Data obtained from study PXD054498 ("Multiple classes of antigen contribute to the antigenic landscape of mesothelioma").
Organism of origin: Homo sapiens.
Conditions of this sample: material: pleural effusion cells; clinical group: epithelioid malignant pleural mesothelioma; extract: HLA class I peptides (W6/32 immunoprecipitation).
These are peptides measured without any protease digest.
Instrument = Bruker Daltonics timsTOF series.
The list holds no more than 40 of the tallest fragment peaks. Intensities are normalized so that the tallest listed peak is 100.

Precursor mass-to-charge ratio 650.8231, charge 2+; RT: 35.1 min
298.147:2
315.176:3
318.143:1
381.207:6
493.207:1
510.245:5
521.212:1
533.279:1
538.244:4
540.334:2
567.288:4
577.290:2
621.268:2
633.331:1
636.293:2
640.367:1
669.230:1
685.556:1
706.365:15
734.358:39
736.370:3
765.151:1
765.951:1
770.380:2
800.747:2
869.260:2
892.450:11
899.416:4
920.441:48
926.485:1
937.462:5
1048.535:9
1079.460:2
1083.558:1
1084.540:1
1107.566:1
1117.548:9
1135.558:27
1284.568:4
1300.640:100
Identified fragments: 381.207 y3 +KSF, 567.288 y4 +W, 926.485 y7 +YPV, 538.244 b4, 318.143 b5^2 +P, 734.358 b6 +V, 920.441 b7 +W, 1048.535 b8 +K, 1135.558 b9 +S, 521.212 b4-NH3, 1117.548 b9-H2O, 510.245 a4, 706.365 a6, 892.450 a7, 1107.566 a9, 1300.640 parent, 315.176 internal WK
Call: RSMYPVWKSF, probability 99%
Mods: none; Calculated mass: 1299.6434 Da; Intensity explained: 86%; Bond coverage: 7 of 9; Species: Homo sapiens; Observed mass: 1299.632 Da; Stretches of unproven order: R1-M3